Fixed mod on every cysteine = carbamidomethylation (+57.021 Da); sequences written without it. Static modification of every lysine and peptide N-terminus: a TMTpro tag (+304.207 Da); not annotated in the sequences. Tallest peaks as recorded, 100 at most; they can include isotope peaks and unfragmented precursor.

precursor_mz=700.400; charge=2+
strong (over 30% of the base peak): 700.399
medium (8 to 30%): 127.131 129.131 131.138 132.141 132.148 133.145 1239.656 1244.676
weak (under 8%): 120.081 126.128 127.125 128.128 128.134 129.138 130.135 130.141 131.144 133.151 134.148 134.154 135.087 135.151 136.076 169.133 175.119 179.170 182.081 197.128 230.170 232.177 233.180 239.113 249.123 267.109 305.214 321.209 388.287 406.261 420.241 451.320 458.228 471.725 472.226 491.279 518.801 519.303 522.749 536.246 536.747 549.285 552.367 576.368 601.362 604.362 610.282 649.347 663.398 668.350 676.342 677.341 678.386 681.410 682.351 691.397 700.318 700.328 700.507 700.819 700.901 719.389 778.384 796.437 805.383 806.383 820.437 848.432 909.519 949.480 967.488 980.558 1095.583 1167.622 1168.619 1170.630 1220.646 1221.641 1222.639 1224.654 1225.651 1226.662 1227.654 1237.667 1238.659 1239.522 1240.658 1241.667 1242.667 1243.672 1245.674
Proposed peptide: DAIDETK
Chance of being right: 0.99
Runners-up: none
Calculated monoisotopic mass: 1398.7852 Da
Bonds covered: 6 of 6
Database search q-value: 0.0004
Protein: Platelet-activating factor acetylhydrolase (Pla2g7, Q60963)
Position in protein: 259-265
Species: Mus musculus
Fragment annotation: 126.128 [reporter] | 127.125 [reporter] | 127.131 [reporter] | 128.128 [reporter] | 128.134 [reporter] | 129.131 [reporter] | 129.138 [reporter] | 130.135 [reporter] | 130.141 [reporter] | 131.138 [reporter] | 131.144 [reporter] | 132.141 [reporter] | 132.148 [reporter] | 133.145 [reporter] | 133.151 [reporter] | 134.148 [reporter] | 134.154 [reporter] | 135.151 [reporter] | 305.214 [tag ion] | 420.241 [b1] | 451.320 [y1] | 491.279 [b2] | 552.367 [y2] | 576.368 [a3] | 604.362 [b3] | 663.398 [y3-H2O] | 681.410 [y3] | 691.397 [parent-H2O++] | 700.399 [parent++] | 700.901 [parent++ isotope] | 719.389 [b4] | 796.437 [y4] | 820.437 [a5] | 848.432 [b5] | 909.519 [y5] | 949.480 [b6] | 980.558 [y6]

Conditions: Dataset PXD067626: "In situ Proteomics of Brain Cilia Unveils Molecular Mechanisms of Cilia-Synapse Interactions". The sample was obtained from Mus musculus. Experimental condition: extract: streptavidin-enriched biotinylated proteins; fraction: fraction 1. Protease for the digest: trypsin. Fragmentation method: HCD.